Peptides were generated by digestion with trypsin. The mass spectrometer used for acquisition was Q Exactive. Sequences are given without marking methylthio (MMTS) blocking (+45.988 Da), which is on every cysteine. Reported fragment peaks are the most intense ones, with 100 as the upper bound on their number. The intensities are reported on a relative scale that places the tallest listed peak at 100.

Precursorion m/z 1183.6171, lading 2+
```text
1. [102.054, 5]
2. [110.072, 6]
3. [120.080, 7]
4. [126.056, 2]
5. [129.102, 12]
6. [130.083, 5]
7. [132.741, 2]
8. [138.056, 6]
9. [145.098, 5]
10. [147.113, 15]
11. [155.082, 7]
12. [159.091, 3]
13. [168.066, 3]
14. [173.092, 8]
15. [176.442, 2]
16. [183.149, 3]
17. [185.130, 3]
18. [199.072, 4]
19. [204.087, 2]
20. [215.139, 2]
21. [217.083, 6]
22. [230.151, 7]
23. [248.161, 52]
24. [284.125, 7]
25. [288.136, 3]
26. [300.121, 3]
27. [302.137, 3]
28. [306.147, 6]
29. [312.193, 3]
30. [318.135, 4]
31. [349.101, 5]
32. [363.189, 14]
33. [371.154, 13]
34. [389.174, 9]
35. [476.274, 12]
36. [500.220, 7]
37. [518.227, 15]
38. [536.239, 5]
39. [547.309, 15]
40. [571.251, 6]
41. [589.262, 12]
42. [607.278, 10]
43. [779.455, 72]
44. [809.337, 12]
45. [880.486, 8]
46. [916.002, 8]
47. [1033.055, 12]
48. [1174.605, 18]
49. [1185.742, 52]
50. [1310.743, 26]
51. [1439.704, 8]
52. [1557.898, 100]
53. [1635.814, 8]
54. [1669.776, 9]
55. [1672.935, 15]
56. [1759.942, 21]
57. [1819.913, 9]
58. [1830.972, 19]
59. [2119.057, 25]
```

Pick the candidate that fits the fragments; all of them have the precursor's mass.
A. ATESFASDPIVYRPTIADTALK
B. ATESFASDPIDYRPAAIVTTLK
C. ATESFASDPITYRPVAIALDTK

Choice C (ATESFASDPITYRPVAIALDTK).

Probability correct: 99%
Peak labels: 1557.898 [y14], 779.455 [y14++], 248.161 [y2], 2119.057 [b20], 1759.942 [y16], 1830.972 [y17], 1174.605 [parent-H2O++], 1672.935 [y15], 147.113 [y1], 547.309 [y5], 518.227 [b5-H2O], 363.189 [y3], 371.154 [b4-H2O], 1033.055 [y19++], 129.102 [y1-H2O], 476.274 [y4], 809.337 [b8], 589.262 [b6-H2O], 607.278 [b6], 1819.913 [b17], 389.174 [b4], 1439.704 [b13], 173.092 [b2], 1635.814 [b15], 916.002 [y17++], 880.486 [y16++], 230.151 [y2-H2O], 284.125 [b3-H2O], 120.080 [imm(F)], 155.082 [b2-H2O], 306.147 [internal SFA], 217.083 [internal ES], 536.239 [b5], 102.054 [imm(E)], 145.098 [a2], 199.072 [internal ES-H2O], 302.137 [b3], 288.136 [internal SFA-H2O], 312.193 [internal PIT], 185.130 [internal AI], 300.121 [internal SDP], 215.139 [internal IT]